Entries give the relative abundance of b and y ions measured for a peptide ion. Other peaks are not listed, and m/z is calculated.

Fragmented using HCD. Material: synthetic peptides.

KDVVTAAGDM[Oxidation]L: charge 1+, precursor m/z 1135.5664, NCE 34
244.129: 888 [b2]
279.137: 361 [y2]
343.198: 1000 [b3]
394.164: 108 [y3]
442.266: 637 [b4]
451.186: 145 [y4]
522.223: 337 [y5]
543.314: 454 [b5]
593.260: 166 [y6]
614.351: 663 [b6]
685.388: 682 [b7]
694.308: 179 [y7]
742.409: 143 [b8]
857.436: 466 [b9]

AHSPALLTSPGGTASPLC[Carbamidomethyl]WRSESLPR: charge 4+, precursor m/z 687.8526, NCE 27
175.119: 11 [y1]
209.103: 73 [b2]
272.172: 5 [y2]
289.158: 11 [b6++]
296.135: 61 [b3]
345.700: 60 [b7++]
396.224: 57 [b8++]
422.735: 5 [y7++]
439.740: 6 [b9++]
464.225: 38 [b5]
467.575: 9 [y11+++]
472.288: 18 [y4]
488.267: 5 [b10++]
496.586: 10 [y12+++]
515.775: 7 [y8++]
577.309: 206 [b6]
595.790: 6 [y9++]
624.312: 1000 [y17+++]
652.332: 12 [y10++]
653.323: 145 [y18+++]
674.846: 48 [b15++]
687.683: 25 [b20+++]
688.362: 177 [y6]
690.393: 177 [b7]
700.859: 187 [y11++]
744.375: 219 [y12++]
779.893: 193 [y13++]
791.441: 84 [b8]
818.425: 5 [y23+++]
826.413: 7 [b24+++]
830.417: 82 [y14++]
858.928: 139 [y15++]
859.930: 72 [b18++]
878.473: 148 [b9]
887.439: 320 [y16++]
935.965: 795 [y17++]
979.481: 107 [y18++]
1030.005: 60 [y19++]
1031.020: 50 [b20++]
1032.547: 7 [b11]
1086.547: 4 [y20++]
1139.058: 5 [b22++]
1270.650: 4 [y24++]

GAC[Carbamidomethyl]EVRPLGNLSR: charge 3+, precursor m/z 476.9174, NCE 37
129.066: 205 [b2]
175.119: 325 [y1]
262.151: 112 [y2]
289.096: 61 [b3]
375.235: 89 [y3]
378.722: 92 [y7++]
456.772: 177 [y8++]
489.278: 67 [y4]
506.307: 1000 [y9++]
546.299: 224 [y5]
570.828: 705 [y10++]
650.843: 927 [y11++]
659.383: 82 [y6]
756.436: 696 [y7]

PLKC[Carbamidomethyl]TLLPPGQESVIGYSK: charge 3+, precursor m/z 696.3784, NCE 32
147.113: 87 [y1]
199.108: 26 [y3++]
211.144: 63 [b2]
234.145: 134 [y2]
339.239: 61 [b3]
357.204: 24 [b6++]
397.208: 32 [y3]
454.230: 147 [y4]
567.314: 86 [y5]
582.798: 160 [y11++]
600.317: 33 [b5]
631.325: 1000 [y12++]
666.382: 28 [y6]
713.401: 145 [b6]
753.414: 89 [y7]
826.486: 308 [b7]
882.457: 72 [y8]
1010.515: 43 [y9]
1067.537: 118 [y10]
1164.589: 270 [y11]
1261.642: 137 [y12]

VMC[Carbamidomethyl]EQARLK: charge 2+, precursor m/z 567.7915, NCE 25
147.113: 127 [y1]
231.116: 252 [b2]
260.197: 85 [y2]
391.147: 146 [b3]
416.298: 97 [y3]
438.197: 68 [b7++]
452.737: 1000 [y7++]
487.335: 147 [y4]
494.739: 30 [b8++]
518.257: 923 [y8++]
520.189: 48 [b4]
615.394: 212 [y5]
648.248: 30 [b5]
719.285: 18 [b6]
744.436: 289 [y6]
875.386: 91 [b7]
904.467: 836 [y7]
988.470: 123 [b8]
1035.507: 77 [y8]

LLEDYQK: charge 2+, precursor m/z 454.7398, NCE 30
147.113: 229 [y1]
227.175: 246 [b2]
275.171: 126 [y2]
438.235: 200 [y3]
553.262: 206 [y4]
682.304: 1000 [y5]
795.388: 542 [y6]

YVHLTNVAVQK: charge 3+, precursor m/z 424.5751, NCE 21
147.113: 54 [y1]
187.624: 35 [y3++]
223.142: 80 [y4++]
263.139: 16 [b2]
272.676: 64 [y5++]
275.171: 101 [y2]
307.668: 29 [b5++]
329.698: 18 [y6++]
364.690: 123 [b6++]
374.240: 500 [y3]
380.222: 7 [y7++]
414.224: 134 [b7++]
445.277: 1000 [y4]
449.743: 45 [b8++]
499.277: 5 [b9++]
505.293: 67 [y9++]
513.282: 37 [b4]
544.345: 124 [y5]
554.827: 51 [y10++]
614.330: 59 [b5]
658.388: 42 [y6]
728.373: 413 [b6]
759.436: 5 [y7]
827.441: 133 [b7]
872.520: 4 [y8]
898.478: 26 [b8]
997.547: 5 [b9]

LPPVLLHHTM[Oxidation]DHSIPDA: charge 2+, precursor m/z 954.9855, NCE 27
211.144: 188 [b2]
302.135: 588 [y3]
407.265: 125 [b4]
415.219: 102 [y4]
520.349: 110 [b5]
633.433: 150 [b6]
704.364: 155 [b12++]
747.880: 752 [b13++]
770.492: 99 [b7]
804.422: 1000 [b14++]
849.917: 99 [y15++]
898.443: 314 [y16++]
907.551: 93 [b8]
910.462: 230 [b16++]
1276.537: 128 [y11]
1607.836: 131 [b14]
1698.827: 168 [y15]

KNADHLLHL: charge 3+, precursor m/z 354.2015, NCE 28
132.102: 634 [y1]
269.161: 1000 [y2]
283.638: 114 [b5++]
316.698: 353 [y5++]
340.180: 141 [b6++]
374.211: 145 [y6++]
382.245: 389 [y3]
396.722: 64 [b7++]
409.730: 257 [y7++]
429.209: 259 [b4]
466.751: 372 [y8++]
495.329: 285 [y4]
566.268: 304 [b5]
632.388: 152 [y5]
679.352: 164 [b6]
747.415: 212 [y6]
792.436: 198 [b7]

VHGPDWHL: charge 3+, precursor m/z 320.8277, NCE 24
132.102: 96 [y1]
147.582: 18 [b3++]
196.108: 7 [b4++]
228.124: 14 [y3++]
237.135: 504 [b2]
253.622: 133 [b5++]
269.161: 538 [y2]
294.156: 1000 [b3]
334.164: 42 [y5++]
362.674: 15 [y6++]
391.209: 9 [b4]
415.191: 24 [b7++]
431.204: 265 [y7++]
455.240: 649 [y3]
506.236: 62 [b5]
570.267: 422 [y4]
667.320: 16 [y5]
692.315: 30 [b6]
724.341: 24 [y6]